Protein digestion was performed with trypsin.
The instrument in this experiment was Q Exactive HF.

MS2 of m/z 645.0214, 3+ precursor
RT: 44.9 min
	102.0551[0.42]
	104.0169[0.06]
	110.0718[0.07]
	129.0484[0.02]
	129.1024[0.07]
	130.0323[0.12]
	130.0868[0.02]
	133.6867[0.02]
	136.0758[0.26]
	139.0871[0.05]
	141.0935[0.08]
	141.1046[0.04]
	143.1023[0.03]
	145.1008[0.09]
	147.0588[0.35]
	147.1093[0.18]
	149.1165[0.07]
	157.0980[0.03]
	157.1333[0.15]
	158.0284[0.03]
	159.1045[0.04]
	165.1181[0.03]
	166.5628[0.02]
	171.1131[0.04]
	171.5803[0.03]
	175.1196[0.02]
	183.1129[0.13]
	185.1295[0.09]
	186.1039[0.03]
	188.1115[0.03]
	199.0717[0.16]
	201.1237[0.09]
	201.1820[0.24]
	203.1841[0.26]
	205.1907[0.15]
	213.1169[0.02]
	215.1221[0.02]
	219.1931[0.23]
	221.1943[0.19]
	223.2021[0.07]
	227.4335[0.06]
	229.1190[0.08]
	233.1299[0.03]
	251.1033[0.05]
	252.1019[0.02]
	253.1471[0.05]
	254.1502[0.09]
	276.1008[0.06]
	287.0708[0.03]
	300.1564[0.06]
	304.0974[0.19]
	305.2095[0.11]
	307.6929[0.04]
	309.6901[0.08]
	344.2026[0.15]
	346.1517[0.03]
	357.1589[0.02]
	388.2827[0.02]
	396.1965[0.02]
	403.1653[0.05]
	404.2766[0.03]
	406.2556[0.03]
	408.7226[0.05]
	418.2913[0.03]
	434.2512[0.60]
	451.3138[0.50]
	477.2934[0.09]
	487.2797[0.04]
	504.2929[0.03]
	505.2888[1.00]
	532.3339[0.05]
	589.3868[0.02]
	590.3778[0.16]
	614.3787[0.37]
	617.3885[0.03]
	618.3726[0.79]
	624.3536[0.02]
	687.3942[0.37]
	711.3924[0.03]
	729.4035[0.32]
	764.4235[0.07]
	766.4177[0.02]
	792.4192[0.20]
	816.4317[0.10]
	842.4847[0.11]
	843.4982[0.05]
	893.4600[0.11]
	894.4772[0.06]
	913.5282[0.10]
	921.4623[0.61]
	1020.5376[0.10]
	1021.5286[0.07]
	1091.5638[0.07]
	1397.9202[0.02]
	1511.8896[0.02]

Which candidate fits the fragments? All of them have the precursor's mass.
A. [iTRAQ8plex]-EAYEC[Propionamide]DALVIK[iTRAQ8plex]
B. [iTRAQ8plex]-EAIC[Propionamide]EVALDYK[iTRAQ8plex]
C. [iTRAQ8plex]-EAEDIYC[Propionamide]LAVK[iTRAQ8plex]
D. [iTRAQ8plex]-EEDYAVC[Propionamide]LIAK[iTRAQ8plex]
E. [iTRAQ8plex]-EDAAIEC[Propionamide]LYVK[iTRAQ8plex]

Final answer: B, [iTRAQ8plex]-EAIC[Propionamide]EVALDYK[iTRAQ8plex]. How many b and y ions does each candidate match? 3 for A, 13 for B, 3 for C, 2 for D and 2 for E.

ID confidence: 0.90
Marked peaks: 102.0551 E immonium, 136.0758 Y immonium, 171.1131 VA internal, 201.1237 EV-CO internal, 229.1190 EV internal, 305.2095 whole tag, 307.6929 y2^2, 403.1653 C[Propionamide]EV internal, 406.2556 a1, 434.2512 b1, 451.3138 y1, 477.2934 a2, 487.2797 b2-H2O, 505.2888 b2, 590.3778 a3, 614.3787 y2, 618.3726 b3, 711.3924 y3-H2O, 729.4035 y3, 764.4235 a4, 792.4192 b4, 842.4847 y4, 893.4600 a5, 913.5282 y5, 921.4623 b5, 1020.5376 b6, 1091.5638 b7